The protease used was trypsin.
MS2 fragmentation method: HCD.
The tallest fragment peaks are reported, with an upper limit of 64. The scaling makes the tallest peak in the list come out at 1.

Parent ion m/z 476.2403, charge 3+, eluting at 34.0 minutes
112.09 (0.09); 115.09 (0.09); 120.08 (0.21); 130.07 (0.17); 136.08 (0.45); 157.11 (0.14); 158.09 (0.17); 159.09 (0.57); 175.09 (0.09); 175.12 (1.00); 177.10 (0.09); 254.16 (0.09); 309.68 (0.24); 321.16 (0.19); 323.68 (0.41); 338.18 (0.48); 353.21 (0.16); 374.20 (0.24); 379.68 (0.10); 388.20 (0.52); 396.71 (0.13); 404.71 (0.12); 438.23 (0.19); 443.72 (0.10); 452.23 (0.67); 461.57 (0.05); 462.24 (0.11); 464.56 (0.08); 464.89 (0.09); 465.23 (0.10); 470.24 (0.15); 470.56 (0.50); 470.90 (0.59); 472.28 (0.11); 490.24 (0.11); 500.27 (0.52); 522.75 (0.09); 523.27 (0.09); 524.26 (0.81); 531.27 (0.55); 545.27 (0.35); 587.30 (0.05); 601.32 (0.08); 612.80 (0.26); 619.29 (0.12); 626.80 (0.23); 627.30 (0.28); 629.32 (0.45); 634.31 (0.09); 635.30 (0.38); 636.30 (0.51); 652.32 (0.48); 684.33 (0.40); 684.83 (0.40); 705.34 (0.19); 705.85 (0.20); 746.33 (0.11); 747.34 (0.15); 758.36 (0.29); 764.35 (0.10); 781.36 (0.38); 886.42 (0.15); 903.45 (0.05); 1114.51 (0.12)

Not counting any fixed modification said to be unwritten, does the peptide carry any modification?
No modifications to list.

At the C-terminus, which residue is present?
Arginine (R)

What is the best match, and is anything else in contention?
RRGFEEQWYR [very high]

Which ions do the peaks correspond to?
112.09 = immonium R-NH3, 120.08 = immonium F, 136.08 = immonium Y, 157.11 = b2++, 158.09 = y1-NH3, 159.09 = immonium W, 175.12 = y1, 177.10 = b3-NH3++, 321.16 = y2-NH3, 323.68 = b5++, 338.18 = y2, 353.21 = b3-NH3, 379.68 = b6-NH3++, 388.20 = b6++, 443.72 = b7-NH3++, 452.23 = b7++, 470.24 = parent-H2O+++, 470.56 = parent-NH3+++, 470.90 = parent-NH3+++ isotope, 490.24 = internal RGFE, 500.27 = b4-NH3, 524.26 = y3, 545.27 = b8++, 626.80 = b9++, 627.30 = b9++ isotope, 629.32 = b5-NH3, 634.31 = y4-H2O, 635.30 = y4-NH3, 652.32 = y4, 758.36 = b6-NH3, 781.36 = y5, 886.42 = b7-NH3, 903.45 = b7, 1114.51 = y8

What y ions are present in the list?
y1, y2, y3, y4, y5 and y8.